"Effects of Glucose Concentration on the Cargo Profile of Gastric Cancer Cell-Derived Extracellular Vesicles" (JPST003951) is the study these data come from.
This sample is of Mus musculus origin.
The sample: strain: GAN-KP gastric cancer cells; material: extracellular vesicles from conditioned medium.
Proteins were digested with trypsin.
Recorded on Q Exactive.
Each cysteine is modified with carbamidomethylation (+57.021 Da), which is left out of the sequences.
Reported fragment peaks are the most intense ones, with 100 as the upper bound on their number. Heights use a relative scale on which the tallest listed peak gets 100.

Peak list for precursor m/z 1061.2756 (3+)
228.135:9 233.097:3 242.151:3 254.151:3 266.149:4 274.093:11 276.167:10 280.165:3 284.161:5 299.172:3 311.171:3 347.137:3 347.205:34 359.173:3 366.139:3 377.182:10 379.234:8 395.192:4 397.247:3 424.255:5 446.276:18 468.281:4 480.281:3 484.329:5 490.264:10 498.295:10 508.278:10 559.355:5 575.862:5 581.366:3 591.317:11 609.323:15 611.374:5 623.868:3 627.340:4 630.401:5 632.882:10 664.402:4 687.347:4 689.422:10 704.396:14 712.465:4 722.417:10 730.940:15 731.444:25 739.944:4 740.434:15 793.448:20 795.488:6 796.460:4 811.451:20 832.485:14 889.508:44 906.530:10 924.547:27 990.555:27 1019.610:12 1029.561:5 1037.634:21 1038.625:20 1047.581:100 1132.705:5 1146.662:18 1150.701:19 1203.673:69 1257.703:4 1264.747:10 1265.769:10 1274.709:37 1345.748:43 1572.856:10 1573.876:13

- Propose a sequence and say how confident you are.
  EPVSLTLALLLGGLTMGGIAAGVGTGTTALVATR [very high]

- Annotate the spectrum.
  * 1047.581 = y11
* 1203.673 = y13
* 889.508 = y9
* 1345.748 = y15
* 1274.709 = y14
* 347.205 = y3
* 990.555 = y10
* 924.547 = b9
* 731.444 = y7
* 1037.634 = b10
* 811.451 = b8
* 793.448 = b8-H2O
* 1150.701 = b11
* 1146.662 = y12
* 446.276 = y4
* 609.323 = b6-H2O
* 832.485 = y8
* 1019.610 = b10-H2O
* 906.530 = b9-H2O
* 1572.856 = y18
* 508.278 = b5-H2O
* 276.167 = y2
* 498.295 = int(PVSLT)
* 722.417 = b7-H2O
* 1264.747 = b13
* 228.135 = int(LGG)
* 1029.561 = y11-H2O
* 630.401 = y6
* 1132.705 = b11-H2O
* 559.355 = y5
* 284.161 = int(PVS)
* 611.374 = int(PVSLTL)
* 1257.703 = y14-NH3
* 627.340 = b6
* 395.192 = b4-H2O
* 266.149 = int(PVS-H2O)
* 242.151 = int(GIA)
* 299.172 = int(GGIA)
* 347.137 = int(TMGG)
* 397.247 = int(PVSL)
* 359.173 = int(MGGI)
* 233.097 = int(TM)

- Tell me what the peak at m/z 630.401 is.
  The ion observed at m/z 630.401 is y6. It represents the last 6 residues (ALVATR), charge 1+.

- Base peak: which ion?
  For m/z 1047.581, the assignment is y11: the last 11 residues (GTGTTALVATR), charge 1+.

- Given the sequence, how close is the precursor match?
  Theoretical m/z = 1061.2670, thus error = +8.1 ppm.

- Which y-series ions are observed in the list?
  y2, y3, y4, y5, y6, y7, y8, y9, y10, y11, y12, y13, y14, y15 and y18.